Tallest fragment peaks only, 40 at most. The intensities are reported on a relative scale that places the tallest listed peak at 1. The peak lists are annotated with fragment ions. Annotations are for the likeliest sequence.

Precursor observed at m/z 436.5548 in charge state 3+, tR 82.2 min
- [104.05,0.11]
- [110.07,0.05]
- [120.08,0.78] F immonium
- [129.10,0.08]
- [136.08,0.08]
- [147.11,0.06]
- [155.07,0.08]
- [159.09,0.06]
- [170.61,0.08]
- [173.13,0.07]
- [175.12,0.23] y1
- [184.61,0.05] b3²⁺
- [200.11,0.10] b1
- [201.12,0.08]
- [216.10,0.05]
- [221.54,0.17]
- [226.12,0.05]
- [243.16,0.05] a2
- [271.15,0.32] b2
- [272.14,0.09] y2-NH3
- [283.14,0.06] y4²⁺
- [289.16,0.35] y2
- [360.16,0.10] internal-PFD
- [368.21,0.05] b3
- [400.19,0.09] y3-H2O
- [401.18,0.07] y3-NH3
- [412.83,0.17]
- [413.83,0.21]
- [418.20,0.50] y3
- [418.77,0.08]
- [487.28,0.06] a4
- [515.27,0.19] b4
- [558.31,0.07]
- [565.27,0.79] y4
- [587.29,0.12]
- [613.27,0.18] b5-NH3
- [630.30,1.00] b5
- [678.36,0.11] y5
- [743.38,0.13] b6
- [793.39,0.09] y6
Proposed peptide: [+43.0058]-RAPFDLFENR - 0.99
Modifications: carbamylation on the N-terminus
Calculated mass: 1306.6418 Da
Intensity explained: 76%
Bond coverage: 9 of 9
Protein's organism: Homo sapiens
Measured neutral mass: 1306.643 Da
Order not shown by the fragments: none

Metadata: Sampled organism(s): Homo sapiens. Digest: trypsin. Which fragmentation method? HCD.